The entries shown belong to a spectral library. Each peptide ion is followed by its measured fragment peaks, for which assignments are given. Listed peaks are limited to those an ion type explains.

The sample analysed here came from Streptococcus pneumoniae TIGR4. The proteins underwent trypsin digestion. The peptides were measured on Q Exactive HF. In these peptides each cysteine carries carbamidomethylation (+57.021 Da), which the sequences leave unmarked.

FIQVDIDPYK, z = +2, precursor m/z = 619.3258
86.097,45 [immonium L/I]
101.072,16 [immonium Q]
120.081,100 [immonium F]
129.102,22 [y1-H2O+]
130.086,11 [y1-NH3+]
147.113,35 [y1+]
233.167,55 [a2+]
310.176,11 [y2+]
389.216,8 [b3+]
407.228,57 [y3+]
522.255,10 [y4+]
635.332,7 [y5+]
750.364,10 [y6+]
849.429,7 [y7+]
Conf.: very high

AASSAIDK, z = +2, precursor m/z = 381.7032
60.044,4 [immonium S]
84.081,14 [immonium K-NH3]
86.097,14 [immonium L/I]
115.087,100 [a2+]
129.102,24 [y1-H2O+]
130.086,14 [y1-NH3+]
143.082,42 [b2+]
159.076,7 [internal-AS]
212.104,5 [b3-H2O+]
244.128,6 [y2-H2O+]
262.138,49 [y2+]
299.133,5 [b4-H2O+]
317.142,7 [b4+]
375.225,18 [y3+]
446.258,12 [y4+]
533.288,5 [y5+]
620.327,16 [y6+]
Conf.: very high